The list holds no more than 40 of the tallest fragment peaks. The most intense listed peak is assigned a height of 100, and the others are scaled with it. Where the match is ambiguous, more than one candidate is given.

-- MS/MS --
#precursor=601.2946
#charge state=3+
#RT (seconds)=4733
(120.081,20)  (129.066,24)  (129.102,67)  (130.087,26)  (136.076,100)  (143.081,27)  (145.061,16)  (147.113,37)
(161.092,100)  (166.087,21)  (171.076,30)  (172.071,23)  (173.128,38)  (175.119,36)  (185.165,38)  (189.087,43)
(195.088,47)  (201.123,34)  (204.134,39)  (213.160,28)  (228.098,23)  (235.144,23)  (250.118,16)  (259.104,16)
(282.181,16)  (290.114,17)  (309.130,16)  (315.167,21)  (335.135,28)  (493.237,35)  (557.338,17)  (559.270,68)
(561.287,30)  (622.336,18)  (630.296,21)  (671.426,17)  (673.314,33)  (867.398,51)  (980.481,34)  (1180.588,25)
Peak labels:
147.11: y1
204.13: y2
559.27: y5
673.31: y6
867.40: y8
980.48: y9
1180.59: y11
189.09: b2
129.10: y1-H2O
130.09: y1-NH3
315.17: y3-H2O
171.08: b2-H2O
228.10: b3-H2O
161.09: a2
145.06: internal-SG
172.07: internal-GN
173.13: internal-VT-CO
185.17: internal-VI-CO
195.09: internal-GH
201.12: internal-VT
213.16: internal-VI
259.10: internal-SGN
309.13: internal-GHN
335.14: internal-GNY
136.08: imm(Y)
Top hit: TSGNYVTVIGHNPEEGK [99%]
Monoisotopic mass: 1800.8642 Da
Share of listed intensity explained: 74%
Backbone bonds with an ion: 8 of 16
From protein: 60S ribosomal protein L2 (RPL2, A0A229Y1A4)
Species: Aspergillus fumigatus
Measured neutral mass: 1800.862 Da
Residues whose order the peaks leave open: T1-S2, G3-V6, T7-V8, G10-H11, P13-E15

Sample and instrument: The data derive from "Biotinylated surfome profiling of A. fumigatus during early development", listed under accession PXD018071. Organism(s): Aspergillus fumigatus CEA10. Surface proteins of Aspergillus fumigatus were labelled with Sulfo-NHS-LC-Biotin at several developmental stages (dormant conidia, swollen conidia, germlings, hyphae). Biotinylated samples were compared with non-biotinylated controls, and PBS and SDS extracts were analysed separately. Sample conditions: strain: CEA10; extract: SDS buffer extract. Proteins were cut into peptides with trypsin. The instrument in this experiment was Q Exactive HF.